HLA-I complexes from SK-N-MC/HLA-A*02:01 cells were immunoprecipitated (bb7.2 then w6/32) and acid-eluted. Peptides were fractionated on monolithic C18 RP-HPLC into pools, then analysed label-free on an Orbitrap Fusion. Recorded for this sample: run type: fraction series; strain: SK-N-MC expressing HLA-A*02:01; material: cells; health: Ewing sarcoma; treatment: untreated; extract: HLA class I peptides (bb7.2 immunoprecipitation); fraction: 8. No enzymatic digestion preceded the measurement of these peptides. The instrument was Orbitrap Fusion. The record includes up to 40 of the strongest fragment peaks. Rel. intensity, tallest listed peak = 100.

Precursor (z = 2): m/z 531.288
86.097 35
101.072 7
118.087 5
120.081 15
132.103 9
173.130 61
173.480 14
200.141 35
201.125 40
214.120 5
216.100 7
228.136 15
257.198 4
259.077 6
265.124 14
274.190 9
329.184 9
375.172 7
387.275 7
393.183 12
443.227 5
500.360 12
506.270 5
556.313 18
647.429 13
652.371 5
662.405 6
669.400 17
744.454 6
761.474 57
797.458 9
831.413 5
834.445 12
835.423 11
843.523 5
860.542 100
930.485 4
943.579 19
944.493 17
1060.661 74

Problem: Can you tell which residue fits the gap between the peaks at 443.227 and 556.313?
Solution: Observed 113.086, residue mass 113.084, matched to leucine or isoleucine (L/I).

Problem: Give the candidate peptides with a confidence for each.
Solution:
#1 NITNLIQM[Oxidation]V (very high)

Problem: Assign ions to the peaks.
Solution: 86.097 = Imm-L/I | 101.072 = Imm-Q | 118.087 = y1 | 200.141 = a2 | 228.136 = b2 | 265.124 = y2 | 329.184 = b3 | 375.172 = y3-H2O | 393.183 = y3 | 443.227 = b4 | 506.270 = y4 | 556.313 = b5 | 652.371 = b6-NH3 | 669.400 = b6 | 797.458 = b7 | 834.445 = y7 | 944.493 = b8
Probable co-eluting peptide: TVVNFLIRV, charge 2, m/z 530.83; its peaks: 201.125 = b2 | 274.190 = y2 | 387.275 = y3 | 500.360 = y4 | 647.429 = y5 | 761.474 = y6 | 860.542 = y7 | 943.579 = b8